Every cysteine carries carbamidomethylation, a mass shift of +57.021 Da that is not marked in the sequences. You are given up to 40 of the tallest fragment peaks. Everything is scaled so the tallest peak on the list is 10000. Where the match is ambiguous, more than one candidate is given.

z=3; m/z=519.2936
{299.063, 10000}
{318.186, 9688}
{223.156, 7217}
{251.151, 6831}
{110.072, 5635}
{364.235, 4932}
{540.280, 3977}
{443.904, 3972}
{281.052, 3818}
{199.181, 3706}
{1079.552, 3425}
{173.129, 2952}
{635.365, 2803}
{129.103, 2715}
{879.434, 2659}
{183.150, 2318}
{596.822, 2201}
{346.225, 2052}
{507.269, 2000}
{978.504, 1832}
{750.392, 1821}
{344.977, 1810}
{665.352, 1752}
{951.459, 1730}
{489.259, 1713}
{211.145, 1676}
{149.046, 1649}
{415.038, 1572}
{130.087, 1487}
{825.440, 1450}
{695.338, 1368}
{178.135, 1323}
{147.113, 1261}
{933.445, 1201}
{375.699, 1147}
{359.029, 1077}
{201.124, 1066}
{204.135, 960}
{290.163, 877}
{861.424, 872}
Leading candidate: LIHITVEDGRFAGK - very high
Modified residues: none
Chemical formula: C70H114N20O20
Monoisotopic mass: 1554.8518 Da
Mass error: +4.6 ppm
Matched intensity: 68%
From protein: Outer dynein arm-docking complex subunit 3 (ODAD3, A5D8V7)
Protein positions: 473-486
Residues whose order the peaks leave open: G9-A12
Identified fragments:
147.113	y1
204.135	y2
635.365	y6
318.186	y6++
750.392	y7
375.699	y7++
879.434	y8
978.504	y9
1079.552	y10
540.280	y10++
596.822	y11++
665.352	y12++
443.904	y12+++
364.235	b3
129.103	y1-H2O
130.087	y1-NH3
861.424	y8-H2O
346.225	b3-H2O
199.181	a2
173.129	TV-CO internal
201.124	TV internal
223.156	IH-CO internal
251.151	IH internal
110.072	imm(H)

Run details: Organism: Homo sapiens. Enzyme: trypsin. Frag. method: HCD.